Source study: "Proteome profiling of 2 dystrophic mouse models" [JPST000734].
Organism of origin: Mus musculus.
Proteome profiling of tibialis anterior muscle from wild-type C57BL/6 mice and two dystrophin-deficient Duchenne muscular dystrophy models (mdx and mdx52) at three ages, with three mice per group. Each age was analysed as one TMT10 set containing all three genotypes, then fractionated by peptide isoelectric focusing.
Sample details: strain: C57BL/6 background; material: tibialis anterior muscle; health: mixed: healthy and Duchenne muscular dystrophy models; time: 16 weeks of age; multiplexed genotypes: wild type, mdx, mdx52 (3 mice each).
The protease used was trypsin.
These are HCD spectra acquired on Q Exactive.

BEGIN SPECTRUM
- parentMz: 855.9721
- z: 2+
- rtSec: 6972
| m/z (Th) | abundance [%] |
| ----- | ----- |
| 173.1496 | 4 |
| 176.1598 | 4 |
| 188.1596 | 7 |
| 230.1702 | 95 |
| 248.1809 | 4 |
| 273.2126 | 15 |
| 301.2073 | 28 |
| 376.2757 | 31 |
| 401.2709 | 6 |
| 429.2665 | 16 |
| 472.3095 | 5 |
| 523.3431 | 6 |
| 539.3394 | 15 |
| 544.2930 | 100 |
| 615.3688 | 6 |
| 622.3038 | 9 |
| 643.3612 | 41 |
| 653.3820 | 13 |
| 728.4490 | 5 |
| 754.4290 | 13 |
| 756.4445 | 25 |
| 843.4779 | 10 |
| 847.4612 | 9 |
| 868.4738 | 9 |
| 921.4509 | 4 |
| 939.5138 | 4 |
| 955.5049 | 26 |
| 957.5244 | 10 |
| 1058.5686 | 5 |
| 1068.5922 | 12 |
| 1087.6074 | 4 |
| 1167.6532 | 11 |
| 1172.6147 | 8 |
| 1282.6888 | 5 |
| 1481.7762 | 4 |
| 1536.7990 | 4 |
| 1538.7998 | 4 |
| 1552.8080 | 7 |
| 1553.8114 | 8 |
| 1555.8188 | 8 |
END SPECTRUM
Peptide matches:
1) (+229.16)-AQDVISNTNYK(+229.16) [almost certain, 99%]
Formula: C69[13C]8H125N17[15N]2O24 | Monoisotopic mass: 1709.9354 Da | Explained intensity: 86% | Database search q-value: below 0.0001 | Protein: Nebulin (Neb, A0A571BF58) | Location: 1147-1157 | Order not shown by the fragments: none
Identified fragments:
230.1702 → whole tag
273.2126 → a1
301.2073 → b1
376.2757 → y1
401.2709 → a2
429.2665 → b2
539.3394 → y2
544.2930 → b3
615.3688 → a4
643.3612 → b4
653.3820 → y3
728.4490 → a5
754.4290 → y4
756.4445 → b5
843.4779 → b6
847.4612 → p-NH3++
868.4738 → y5
939.5138 → b7-H2O
955.5049 → y6
957.5244 → b7
1058.5686 → b8
1068.5922 → y7
1167.6532 → y8
1172.6147 → b9
1282.6888 → y9